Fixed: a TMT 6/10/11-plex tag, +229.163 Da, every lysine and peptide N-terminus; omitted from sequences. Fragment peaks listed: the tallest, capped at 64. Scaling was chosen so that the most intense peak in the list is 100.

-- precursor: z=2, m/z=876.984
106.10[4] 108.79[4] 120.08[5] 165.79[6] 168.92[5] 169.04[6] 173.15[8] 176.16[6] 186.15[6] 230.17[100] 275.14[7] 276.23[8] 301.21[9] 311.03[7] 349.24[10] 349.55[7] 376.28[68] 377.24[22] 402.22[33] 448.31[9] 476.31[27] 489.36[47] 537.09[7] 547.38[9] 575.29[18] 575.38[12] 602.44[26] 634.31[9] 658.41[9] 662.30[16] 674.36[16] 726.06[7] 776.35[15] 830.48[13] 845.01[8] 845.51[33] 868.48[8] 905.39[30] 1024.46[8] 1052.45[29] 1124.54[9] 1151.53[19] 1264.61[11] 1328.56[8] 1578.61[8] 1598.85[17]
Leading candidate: GDMENEFVLIK
Match probability: 0.99
Alternative assignments: none
Modified residues: only the fixed ones | Molecular formula: C73[13C]8H131N15[15N]2O23S | Calculated monoisotopic mass: 1751.9534 Da | Intensity explained: 56% | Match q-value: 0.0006 | Order taken from the database: G1-D2, M3-E4
Fragment matches: F immonium (120.08), intact tag (230.17), y1 (376.28), b2 (402.22), y2 (489.36), y3 (602.44), a4 (634.31), b4 (662.30), b5 (776.35), b6 (905.39), a7 (1024.46), b7 (1052.45), b8 (1151.53), b9 (1264.61)

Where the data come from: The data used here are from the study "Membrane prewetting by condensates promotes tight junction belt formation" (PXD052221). Species sampled: Canis lupus familiaris. Experimental condition: strain: MDCK-II. Protease: trypsin. Data acquired on Orbitrap Fusion Lumos.